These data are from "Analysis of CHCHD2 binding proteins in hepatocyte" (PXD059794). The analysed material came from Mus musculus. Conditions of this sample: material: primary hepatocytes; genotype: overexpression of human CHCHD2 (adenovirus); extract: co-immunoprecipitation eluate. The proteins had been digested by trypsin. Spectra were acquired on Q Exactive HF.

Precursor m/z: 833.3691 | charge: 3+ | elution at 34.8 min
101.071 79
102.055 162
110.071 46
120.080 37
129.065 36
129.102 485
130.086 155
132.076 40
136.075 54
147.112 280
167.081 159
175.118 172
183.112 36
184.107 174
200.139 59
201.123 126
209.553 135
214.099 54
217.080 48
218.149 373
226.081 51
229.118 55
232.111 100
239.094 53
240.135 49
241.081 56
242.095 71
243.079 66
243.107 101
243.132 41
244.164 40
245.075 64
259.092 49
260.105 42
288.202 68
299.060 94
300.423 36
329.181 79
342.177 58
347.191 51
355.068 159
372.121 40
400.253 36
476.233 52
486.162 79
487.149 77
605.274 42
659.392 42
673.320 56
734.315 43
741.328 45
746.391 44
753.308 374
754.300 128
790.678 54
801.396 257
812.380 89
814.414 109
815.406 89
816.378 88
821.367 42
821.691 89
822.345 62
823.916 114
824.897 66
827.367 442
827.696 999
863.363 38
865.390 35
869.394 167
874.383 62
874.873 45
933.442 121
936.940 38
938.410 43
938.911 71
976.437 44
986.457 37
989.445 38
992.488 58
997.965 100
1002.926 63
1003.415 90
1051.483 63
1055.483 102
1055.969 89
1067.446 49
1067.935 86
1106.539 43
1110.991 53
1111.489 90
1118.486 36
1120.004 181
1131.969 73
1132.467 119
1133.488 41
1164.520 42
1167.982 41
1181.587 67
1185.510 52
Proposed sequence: QMEDEKNSFREQLEEEEEAK [99%]
PTMs: none; Chemical formula: C102H160N28O43S; Theoretical neutral mass: 2497.0915 Da; Precursor mass error: -2.4 ppm; From protein: Myosin-9 (Myh9, Q8VDD5); Position in protein: 1333-1352; Taxon: Mus musculus; Observed mass: 2497.085 Da; Order not fixed by the main ion series: S8-Q12
Peak assignments:
a1: 101.071
imm. E: 102.055
imm. F: 120.080
y1-H2O: 129.102
y1-NH3: 130.086
y1: 147.112
y2-H2O: 200.139
y2-NH3: 201.123
int(ED-CO): 217.080
y2: 218.149
a2: 232.111
int(EE-H2O): 241.081
b2-H2O: 242.095
b2-NH3: 243.079
int(LE): 243.132
int(ED): 245.075
int(EE): 259.092
b2: 260.105
y3-H2O: 329.181
y3: 347.191
b3-NH3: 372.121
y4: 476.233
b4-H2O: 486.162
b4-NH3: 487.149
y5: 605.274
y6: 734.315
b12-NH3²⁺: 753.308
y19³⁺: 790.678
y13²⁺: 812.380
precursor-H2O³⁺: 827.367
precursor-NH3³⁺: 827.696
y7: 863.363
y14²⁺: 869.394
b14-NH3²⁺: 874.383
y15²⁺: 933.442
b15-H2O²⁺: 938.410
b15-H2O²⁺ iso1: 938.911
y8: 976.437
y16-NH3²⁺: 989.445
y16²⁺: 997.965
b16-H2O²⁺: 1002.926
b16-NH3²⁺: 1003.415
y17²⁺: 1055.483
b17-H2O²⁺: 1067.446
b17-NH3²⁺: 1067.935
y18-H2O²⁺: 1110.991
y18-NH3²⁺: 1111.489
y18²⁺: 1120.004
b18-H2O²⁺: 1131.969
b18-NH3²⁺: 1132.467
b19-NH3²⁺: 1167.982
y19²⁺: 1185.510